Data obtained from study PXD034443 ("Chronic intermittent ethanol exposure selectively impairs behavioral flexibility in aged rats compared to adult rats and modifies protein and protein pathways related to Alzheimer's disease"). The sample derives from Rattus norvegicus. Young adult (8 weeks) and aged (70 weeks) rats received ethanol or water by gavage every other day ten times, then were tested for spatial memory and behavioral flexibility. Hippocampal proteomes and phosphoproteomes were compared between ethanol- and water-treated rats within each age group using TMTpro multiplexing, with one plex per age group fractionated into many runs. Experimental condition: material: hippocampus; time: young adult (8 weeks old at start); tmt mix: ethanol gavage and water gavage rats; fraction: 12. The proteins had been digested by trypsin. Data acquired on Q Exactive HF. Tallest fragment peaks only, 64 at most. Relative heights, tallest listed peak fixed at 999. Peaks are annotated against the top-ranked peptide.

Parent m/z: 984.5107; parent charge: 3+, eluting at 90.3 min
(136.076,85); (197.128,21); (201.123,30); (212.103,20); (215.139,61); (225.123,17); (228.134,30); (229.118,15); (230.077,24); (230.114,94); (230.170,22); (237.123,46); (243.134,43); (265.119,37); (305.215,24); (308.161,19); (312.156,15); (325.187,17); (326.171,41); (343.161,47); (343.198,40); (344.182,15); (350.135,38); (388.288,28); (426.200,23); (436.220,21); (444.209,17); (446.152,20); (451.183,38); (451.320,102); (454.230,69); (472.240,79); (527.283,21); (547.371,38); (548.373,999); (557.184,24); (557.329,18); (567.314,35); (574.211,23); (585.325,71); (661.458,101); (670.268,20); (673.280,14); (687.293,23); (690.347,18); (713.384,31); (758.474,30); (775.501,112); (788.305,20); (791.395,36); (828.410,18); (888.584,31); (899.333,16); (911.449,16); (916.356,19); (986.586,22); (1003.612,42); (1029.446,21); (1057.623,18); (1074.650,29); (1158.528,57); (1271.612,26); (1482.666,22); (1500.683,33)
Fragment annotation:
y1: 451.32
y2: 548.37
y3: 661.46
y4: 775.50
y5: 888.58
y6: 1003.61
y7: 1074.65
b2: 243.13
b3: 344.18
b4: 472.24
b5: 585.33
b6: 713.38
b7: 828.41
b10: 1158.53
b11: 1271.61
b13: 1500.68
y4-NH3: 758.47
y6-NH3: 986.59
y7-NH3: 1057.62
b2-H2O: 225.12
b3-H2O: 326.17
b4-H2O: 454.23
b5-H2O: 567.31
b8-H2O: 911.45
b13-H2O: 1482.67
a2: 215.14
a5: 557.33
DI-CO internal: 201.12
TQ-H2O internal: 212.10
IN internal: 228.13
DI internal: 229.12
ND internal: 230.08
TQ internal: 230.11
TY-CO internal: 237.12
TY internal: 265.12
NLP internal: 325.19
NDI internal: 343.16
ITQ internal: 343.20
YAD internal: 350.14
TNDI internal: 444.21
DTND internal: 446.15
TYAD internal: 451.18
imm. Y: 136.08
intact tag: 305.22
Best hit: EITQIQDTNDINDITYADLNLPK[+304.2071]
Assignment confidence: 99%
Molecular formula: C122[13C]7H208N30[15N]2O46
Share of listed intensity explained: 86%
Bonds covered: 16 of 22
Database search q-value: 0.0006
Residues the ladder does not order: E1-I2, T8-D10, N12-D13, I14-Y16